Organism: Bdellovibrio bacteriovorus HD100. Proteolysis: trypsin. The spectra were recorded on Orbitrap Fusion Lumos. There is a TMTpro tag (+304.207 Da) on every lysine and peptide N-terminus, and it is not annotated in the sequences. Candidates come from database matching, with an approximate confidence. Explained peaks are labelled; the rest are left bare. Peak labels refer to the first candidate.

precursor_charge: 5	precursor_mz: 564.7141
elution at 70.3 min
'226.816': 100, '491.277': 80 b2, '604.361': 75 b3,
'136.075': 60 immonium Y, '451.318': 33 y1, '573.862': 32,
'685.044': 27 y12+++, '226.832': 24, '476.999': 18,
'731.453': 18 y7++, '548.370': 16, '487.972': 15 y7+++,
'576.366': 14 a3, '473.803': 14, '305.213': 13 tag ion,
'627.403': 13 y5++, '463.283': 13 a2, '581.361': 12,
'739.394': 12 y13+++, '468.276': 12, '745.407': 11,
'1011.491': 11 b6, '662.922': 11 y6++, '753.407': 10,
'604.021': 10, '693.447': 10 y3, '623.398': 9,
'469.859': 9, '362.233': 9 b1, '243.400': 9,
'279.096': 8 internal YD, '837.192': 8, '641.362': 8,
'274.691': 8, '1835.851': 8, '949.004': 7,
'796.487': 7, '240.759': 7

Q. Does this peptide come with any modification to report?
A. No, there is none to report.

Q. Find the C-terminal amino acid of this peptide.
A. K, that is, lysine.

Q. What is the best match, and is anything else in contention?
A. GEIYDEAFEHAQKLEK
Probability: 99%